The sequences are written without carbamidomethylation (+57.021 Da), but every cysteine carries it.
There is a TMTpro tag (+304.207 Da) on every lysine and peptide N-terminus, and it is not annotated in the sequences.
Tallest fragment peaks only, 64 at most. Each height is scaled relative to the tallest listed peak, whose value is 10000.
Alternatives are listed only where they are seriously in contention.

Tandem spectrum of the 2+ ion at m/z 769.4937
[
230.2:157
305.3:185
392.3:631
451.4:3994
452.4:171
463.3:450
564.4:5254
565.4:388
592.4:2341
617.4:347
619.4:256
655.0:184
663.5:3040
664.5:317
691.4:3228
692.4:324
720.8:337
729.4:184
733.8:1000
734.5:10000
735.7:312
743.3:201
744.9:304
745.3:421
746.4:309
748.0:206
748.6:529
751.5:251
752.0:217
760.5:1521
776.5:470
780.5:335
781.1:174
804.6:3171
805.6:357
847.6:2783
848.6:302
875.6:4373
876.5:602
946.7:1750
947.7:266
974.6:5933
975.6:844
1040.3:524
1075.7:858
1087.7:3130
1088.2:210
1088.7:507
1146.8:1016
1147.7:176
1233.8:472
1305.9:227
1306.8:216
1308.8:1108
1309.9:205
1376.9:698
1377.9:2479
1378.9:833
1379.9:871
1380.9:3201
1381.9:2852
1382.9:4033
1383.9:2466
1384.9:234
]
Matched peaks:
mz,ion
451.4,y1
564.4,y2
663.5,y3
734.5,y4
847.6,y5
946.7,y6
1075.7,y7
1146.8,y8
392.3,b1
463.3,b2
592.4,b3
691.4,b4
804.6,b5
875.6,b6
974.6,b7
1087.7,b8
776.5,a5
760.5,p-H2O++
452.4,y1 M+1
565.4,y2 M+1
664.5,y3 M+1
692.4,b4 M+1
735.7,y4 M+1
805.6,b5 M+1
848.6,y5 M+1
876.5,b6 M+1
947.7,y6 M+1
975.6,b7 M+1
1147.7,y8 M+1
Proposed peptides:
- SAEVLAVLK, confident
Mods: only the fixed ones | Theoretical neutral mass: 1536.9736 Da | Error: -0.5 ppm | Matched intensity: 68% | Backbone bonds with an ion: 8 of 8 | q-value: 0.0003 | Observed mass: 1536.973 Da | Residues the ladder does not order: none

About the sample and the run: Origin (species): Streptomyces formicae. Recorded for this sample: material: whole-cell biomass; medium: SFM agar; time: 5 days growth. The digest was prepared with trypsin. Acquisition: CID on Orbitrap Eclipse. MS2 resolution: low (0.5 m/z tolerance).